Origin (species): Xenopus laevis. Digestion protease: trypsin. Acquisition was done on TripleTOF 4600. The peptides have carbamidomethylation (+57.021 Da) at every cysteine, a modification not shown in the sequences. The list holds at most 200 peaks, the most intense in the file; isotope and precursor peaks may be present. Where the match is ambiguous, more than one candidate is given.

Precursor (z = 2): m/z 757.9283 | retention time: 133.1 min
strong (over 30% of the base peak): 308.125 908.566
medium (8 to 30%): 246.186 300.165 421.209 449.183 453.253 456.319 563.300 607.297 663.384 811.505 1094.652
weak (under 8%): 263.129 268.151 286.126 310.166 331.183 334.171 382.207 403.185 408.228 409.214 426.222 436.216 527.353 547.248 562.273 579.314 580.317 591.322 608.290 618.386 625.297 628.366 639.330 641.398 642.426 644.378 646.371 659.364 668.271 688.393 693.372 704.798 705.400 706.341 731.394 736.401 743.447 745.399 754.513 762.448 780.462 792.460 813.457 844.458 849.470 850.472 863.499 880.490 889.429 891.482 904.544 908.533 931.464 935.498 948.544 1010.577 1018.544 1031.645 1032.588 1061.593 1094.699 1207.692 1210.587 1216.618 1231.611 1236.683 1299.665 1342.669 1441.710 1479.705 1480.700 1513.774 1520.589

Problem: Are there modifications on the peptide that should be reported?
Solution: No, none to report.

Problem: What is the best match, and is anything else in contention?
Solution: SGYLWPGLNAPIVK, 0.99

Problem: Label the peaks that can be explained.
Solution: y2 = 246.186, b3 = 308.125, int PGLN = 382.207, b4 = 421.209, y4 = 456.319, y5 = 527.353, b5 = 607.297, y6 = 641.398, y8 = 811.505, y9 = 908.566, y10 = 1094.652

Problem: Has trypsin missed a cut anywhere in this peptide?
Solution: Zero.

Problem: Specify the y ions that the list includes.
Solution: y2, y4, y5, y6, y8, y9 and y10.

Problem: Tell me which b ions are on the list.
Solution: b3, b4 and b5.